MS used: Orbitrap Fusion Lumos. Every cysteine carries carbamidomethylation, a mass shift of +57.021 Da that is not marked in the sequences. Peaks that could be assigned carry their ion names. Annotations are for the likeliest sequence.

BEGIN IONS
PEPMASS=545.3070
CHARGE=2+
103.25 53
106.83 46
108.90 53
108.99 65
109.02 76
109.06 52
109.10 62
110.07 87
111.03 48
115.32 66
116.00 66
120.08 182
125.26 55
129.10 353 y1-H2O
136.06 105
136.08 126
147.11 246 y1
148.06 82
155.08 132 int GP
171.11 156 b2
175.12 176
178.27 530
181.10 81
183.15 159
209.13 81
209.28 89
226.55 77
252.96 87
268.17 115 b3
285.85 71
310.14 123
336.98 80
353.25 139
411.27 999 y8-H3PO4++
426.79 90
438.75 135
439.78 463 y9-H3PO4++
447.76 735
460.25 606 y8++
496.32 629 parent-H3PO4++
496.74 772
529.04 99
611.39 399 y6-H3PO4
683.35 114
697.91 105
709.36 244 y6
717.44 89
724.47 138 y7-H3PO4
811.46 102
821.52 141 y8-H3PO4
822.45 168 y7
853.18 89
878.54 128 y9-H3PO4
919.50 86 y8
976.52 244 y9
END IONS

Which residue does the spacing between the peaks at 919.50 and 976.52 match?
The match is glycine (G): gap 57.02, residue mass 57.02.

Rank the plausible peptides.
IGPLGLS(ph)PKK (firm, 99%)

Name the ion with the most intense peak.
Ion y8-H3PO4++ is the peak at m/z 411.27: the last 8 residues (PLGLSPKK), charge 2+ after loss of phosphoric acid.

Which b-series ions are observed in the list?
b2 and b3.